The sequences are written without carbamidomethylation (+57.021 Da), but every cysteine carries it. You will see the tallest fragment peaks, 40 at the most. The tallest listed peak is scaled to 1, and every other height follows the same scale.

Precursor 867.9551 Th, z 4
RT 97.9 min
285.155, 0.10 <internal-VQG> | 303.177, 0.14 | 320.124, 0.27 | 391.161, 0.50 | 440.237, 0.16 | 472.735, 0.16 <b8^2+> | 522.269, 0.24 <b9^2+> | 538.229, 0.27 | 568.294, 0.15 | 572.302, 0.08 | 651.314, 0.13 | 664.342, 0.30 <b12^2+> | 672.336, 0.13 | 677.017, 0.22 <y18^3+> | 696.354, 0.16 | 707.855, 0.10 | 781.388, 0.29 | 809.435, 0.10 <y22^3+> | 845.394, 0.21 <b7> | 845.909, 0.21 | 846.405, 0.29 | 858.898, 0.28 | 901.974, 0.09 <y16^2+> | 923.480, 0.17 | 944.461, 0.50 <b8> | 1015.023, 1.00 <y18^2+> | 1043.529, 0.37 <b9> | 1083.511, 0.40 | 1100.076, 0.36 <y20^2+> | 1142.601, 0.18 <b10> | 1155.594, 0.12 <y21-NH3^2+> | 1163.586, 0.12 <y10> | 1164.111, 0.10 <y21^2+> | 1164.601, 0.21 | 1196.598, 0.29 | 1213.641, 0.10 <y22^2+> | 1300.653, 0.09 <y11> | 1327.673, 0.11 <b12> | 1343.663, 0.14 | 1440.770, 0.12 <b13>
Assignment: [Carbamyl]-MLRDQSAVVVQGLPEGVAFKHPENYDLATLK
Conf.: probable, 90%
Calculated monoisotopic mass: 3467.7871 Da
Mass error: +1.2 ppm
Bonds covered: 10 of 30
Protein match: General transcription factor II-I (GTF2I, P78347)
Position in protein: 141-171
Protein's organism: Homo sapiens
Residues whose order the peaks leave open: M1-A7, P14-E15, G16-K20, P22-K31

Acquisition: The sample analysed here came from Homo sapiens. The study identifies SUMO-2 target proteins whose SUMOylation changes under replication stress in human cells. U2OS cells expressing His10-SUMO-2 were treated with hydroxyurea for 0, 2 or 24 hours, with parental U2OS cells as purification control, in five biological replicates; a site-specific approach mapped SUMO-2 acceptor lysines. The peptides come from proteins digested with trypsin. Fragmented using HCD.